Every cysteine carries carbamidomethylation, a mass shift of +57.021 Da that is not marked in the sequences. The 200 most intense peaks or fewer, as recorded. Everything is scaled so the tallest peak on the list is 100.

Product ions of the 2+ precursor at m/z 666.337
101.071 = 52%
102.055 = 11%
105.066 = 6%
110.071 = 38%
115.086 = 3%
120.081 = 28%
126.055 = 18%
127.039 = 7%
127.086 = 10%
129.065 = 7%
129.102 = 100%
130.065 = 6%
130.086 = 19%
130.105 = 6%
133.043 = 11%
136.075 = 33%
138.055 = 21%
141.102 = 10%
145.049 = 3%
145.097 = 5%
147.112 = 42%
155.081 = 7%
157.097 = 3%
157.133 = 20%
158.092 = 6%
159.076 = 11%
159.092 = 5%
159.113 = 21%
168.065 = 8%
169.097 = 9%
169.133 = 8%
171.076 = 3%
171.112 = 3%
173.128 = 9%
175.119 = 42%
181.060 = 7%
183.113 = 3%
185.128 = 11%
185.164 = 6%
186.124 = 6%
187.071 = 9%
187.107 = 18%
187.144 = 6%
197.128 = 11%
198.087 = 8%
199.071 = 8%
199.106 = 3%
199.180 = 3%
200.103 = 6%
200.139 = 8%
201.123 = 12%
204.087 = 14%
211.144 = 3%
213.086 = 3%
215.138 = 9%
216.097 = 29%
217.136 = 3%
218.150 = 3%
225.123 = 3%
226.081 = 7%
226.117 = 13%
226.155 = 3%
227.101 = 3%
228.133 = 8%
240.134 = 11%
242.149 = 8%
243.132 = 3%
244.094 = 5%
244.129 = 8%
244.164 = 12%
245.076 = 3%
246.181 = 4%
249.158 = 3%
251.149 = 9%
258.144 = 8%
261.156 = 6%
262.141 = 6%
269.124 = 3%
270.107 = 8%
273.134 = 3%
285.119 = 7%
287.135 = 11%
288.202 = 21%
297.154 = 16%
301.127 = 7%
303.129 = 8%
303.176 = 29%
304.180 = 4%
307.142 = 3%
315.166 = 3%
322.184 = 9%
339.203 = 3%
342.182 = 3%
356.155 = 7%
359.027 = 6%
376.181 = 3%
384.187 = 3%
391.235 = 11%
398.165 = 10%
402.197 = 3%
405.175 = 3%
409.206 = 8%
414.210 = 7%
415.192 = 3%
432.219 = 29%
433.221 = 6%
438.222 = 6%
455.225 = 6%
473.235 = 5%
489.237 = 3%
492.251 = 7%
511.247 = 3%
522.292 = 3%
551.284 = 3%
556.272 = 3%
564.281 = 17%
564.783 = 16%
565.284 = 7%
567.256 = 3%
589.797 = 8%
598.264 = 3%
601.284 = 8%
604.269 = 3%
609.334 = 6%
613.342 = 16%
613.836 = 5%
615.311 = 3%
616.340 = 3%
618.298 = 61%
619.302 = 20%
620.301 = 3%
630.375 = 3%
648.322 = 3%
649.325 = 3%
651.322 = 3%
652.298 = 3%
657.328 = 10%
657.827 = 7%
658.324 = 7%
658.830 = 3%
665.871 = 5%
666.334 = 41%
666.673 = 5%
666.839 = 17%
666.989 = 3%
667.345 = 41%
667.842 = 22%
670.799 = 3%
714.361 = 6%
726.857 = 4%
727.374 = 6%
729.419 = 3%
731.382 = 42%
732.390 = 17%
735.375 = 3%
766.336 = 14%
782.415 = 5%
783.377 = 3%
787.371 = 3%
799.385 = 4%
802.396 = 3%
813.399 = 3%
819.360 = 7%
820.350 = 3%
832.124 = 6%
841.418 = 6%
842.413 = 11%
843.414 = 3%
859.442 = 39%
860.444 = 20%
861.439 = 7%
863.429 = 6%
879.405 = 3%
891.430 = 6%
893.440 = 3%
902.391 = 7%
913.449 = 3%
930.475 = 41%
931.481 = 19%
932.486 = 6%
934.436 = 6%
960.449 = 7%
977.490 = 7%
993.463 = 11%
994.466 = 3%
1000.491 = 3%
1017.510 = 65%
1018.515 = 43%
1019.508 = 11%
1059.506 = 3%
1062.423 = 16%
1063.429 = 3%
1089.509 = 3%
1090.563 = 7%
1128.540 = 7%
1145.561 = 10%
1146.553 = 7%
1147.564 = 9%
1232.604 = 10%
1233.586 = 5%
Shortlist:
1. VSQSAQLWEQR (99%)
Modifications: none
Molecular formula: C57H90N18O19
Monoisotopic mass: 1330.6630 Da
Matched intensity: 41%
Backbone bonds with an ion: 10 of 10
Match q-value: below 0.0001
Neutral mass: 1330.659 Da
Stretches of unproven order: none
Peak labels: 101.071 is imm. Q, 102.055 is imm. E, 158.092 is y1-NH3, 159.092 is imm. W, 159.113 is a2, 169.097 is b2-H2O, 175.119 is y1, 187.107 is b2, 269.124 is internal-QSA-H2O, 285.119 is internal-SQS-H2O, 287.135 is internal-QSA, 297.154 is b3-H2O, 303.129 is internal-SQS, 303.176 is y2, 304.180 is y2 M+1, 315.166 is b3, 384.187 is b4-H2O, 402.197 is b4, 414.210 is y3-H2O, 415.192 is y3-NH3, 432.219 is y3, 433.221 is y3 M+1, 455.225 is b5-H2O, 473.235 is b5, 564.281 is y9-H2O++, 564.783 is y9-H2O++ M+1, 565.284 is y9-H2O++ M+2, 618.298 is y4, 619.302 is y4 M+1, 620.301 is y4 M+2, 657.328 is precursor-H2O++, 657.827 is precursor-H2O++ M+1, 658.324 is precursor-H2O++ M+2, 658.830 is precursor-H2O++ M+3, 666.334 is precursor++, 666.839 is precursor++ M+1, 714.361 is y5-NH3, 731.382 is y5, 732.390 is y5 M+1, 842.413 is y6-NH3, 843.414 is y6-NH3 M+1, 859.442 is y6, 860.444 is y6 M+1, 913.449 is y7-NH3, 930.475 is y7, 931.481 is y7 M+1, 932.486 is y7 M+2, 1000.491 is y8-NH3, 1017.510 is y8, 1018.515 is y8 M+1, 1128.540 is y9-NH3, 1145.561 is y9, 1232.604 is y10

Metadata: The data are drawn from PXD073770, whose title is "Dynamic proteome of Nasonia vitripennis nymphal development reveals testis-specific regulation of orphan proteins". organism=Nasonia vitripennis. Digest: trypsin. MS/MS acquired on Q Exactive HF.